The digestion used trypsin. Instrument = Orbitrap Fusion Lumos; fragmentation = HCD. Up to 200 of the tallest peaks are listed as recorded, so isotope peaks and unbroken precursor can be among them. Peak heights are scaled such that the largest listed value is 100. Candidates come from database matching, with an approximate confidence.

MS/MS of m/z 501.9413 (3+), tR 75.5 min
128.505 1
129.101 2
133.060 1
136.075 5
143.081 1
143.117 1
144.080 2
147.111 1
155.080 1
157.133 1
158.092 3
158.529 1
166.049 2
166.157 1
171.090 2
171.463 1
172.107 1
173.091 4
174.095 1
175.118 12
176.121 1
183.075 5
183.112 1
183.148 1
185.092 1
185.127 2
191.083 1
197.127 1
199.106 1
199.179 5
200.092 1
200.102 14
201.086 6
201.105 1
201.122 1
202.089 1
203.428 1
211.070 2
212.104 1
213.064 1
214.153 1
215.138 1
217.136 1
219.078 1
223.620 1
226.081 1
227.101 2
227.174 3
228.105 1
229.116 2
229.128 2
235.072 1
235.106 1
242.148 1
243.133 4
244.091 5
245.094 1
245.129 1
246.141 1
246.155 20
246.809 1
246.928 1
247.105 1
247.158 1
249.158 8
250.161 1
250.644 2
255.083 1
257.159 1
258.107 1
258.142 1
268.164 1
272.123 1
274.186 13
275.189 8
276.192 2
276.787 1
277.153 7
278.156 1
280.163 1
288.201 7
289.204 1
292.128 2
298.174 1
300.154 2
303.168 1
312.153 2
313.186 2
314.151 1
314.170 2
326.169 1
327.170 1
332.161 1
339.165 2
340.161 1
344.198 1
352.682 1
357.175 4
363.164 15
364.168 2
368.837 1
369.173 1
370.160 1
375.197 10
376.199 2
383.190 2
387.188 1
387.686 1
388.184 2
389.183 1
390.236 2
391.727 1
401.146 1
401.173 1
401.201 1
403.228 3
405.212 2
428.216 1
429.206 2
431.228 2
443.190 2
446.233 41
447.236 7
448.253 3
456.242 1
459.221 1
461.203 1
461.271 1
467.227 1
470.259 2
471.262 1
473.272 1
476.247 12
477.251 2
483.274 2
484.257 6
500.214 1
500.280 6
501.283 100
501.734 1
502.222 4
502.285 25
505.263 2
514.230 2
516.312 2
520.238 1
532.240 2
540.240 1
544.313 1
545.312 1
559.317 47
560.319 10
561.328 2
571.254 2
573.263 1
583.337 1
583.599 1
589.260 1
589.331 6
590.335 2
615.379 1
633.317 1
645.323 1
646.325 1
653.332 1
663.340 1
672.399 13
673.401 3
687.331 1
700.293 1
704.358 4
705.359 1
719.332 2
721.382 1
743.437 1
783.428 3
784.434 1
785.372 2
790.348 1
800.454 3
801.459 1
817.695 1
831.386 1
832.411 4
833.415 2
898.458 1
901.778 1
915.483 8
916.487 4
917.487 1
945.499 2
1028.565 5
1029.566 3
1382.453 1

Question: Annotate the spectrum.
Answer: 175.118: y1; 246.155: y2; 375.197: y3; 446.233: y4; 223.620: y4^2; 559.317: y5; 280.163: y5^2; 672.399: y6; 800.454: y7; 915.483: y8; 1028.565: y9; 200.102: b2; 363.164: b3; 476.247: b4; 589.331: b5; 704.358: b6; 832.411: b7; 945.499: b8; 158.092: y1-NH3; 229.128: y2-NH3; 429.206: y4-NH3; 783.428: y7-NH3; 391.727: y7-H2O^2; 898.458: y8-NH3; 183.075: b2-NH3; 459.221: b4-NH3; 687.331: b6-NH3; 172.107: a2; 448.253: a4; 157.133: int LA-CO; 173.091: int AE-CO; 185.127: int LA; 199.179: int LI-CO; 201.086: int AE; 201.122: int ID-CO; 214.153: int QL-CO; 227.174: int LI; 229.116: int ID; 242.148: int QL; 244.091: int DQ; 249.158: int YL-CO; 272.123: int AEA; 277.153: int YL; 292.128: int QY; 314.170: int LAE; 357.175: int IDQ; 390.236: int YLI; 405.212: int QYL; 470.259: int LIDQ; 505.263: int YLID; 136.075: immonium Y; 174.095: int AE-CO M+1; 176.121: y1 M+1; 201.105: b2 M+1; 202.089: int AE M+1; 245.094: int DQ M+1; 250.161: int YL-CO M+1; 278.156: int YL M+1; 364.168: b3 M+1; 376.199: y3 M+1; 447.236: y4 M+1; 477.251: b4 M+1; 560.319: y5 M+1; 590.335: b5 M+1; 673.401: y6 M+1; 705.359: b6 M+1; 784.434: y7-NH3 M+1; 801.459: y7 M+1; 833.415: b7 M+1; 916.487: y8 M+1; 917.487: y8 M+2; 1029.566: y9 M+1

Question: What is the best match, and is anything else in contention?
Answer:
#1 AQYLIDQLLAEAR	99%

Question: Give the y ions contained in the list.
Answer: y1, y2, y3, y4, y5, y6, y7, y8 and y9.

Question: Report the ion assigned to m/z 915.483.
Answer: m/z 915.483 is y8: the last 8 residues (DQLLAEAR), charge 1+.

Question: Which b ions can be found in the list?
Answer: b2, b3, b4, b5, b6, b7 and b8.